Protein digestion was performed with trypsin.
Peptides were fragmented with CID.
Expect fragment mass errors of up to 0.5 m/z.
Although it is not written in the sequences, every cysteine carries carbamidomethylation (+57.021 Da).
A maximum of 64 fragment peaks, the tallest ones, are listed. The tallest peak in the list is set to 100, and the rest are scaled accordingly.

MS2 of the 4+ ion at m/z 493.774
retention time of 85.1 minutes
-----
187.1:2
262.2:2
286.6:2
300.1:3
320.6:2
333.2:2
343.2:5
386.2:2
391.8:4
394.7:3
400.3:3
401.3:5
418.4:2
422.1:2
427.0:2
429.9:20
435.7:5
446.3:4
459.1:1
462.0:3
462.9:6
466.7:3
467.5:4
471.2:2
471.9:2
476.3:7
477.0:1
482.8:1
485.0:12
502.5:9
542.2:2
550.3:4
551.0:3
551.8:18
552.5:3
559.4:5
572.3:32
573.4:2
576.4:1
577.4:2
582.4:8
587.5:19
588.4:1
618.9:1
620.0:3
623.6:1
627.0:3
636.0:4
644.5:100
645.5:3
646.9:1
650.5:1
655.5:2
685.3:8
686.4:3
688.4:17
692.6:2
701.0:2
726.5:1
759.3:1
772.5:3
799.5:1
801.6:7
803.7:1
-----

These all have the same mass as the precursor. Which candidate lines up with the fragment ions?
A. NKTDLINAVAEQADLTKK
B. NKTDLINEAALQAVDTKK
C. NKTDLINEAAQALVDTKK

Pick A, NKTDLINAVAEQADLTKK. Matched ions (b and y): 21 for A, 15 for B and 15 for C.

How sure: 0.99
Assignments: {"y9 2+": 502.5, "y10 2+": 551.8, "y11 2+": 587.5, "y12 2+": 644.5, "y12 3+": 429.9, "b5": 572.3, "b6": 685.3, "b9 2+": 485.0, "b5 13C": 573.4, "b6 13C": 686.4}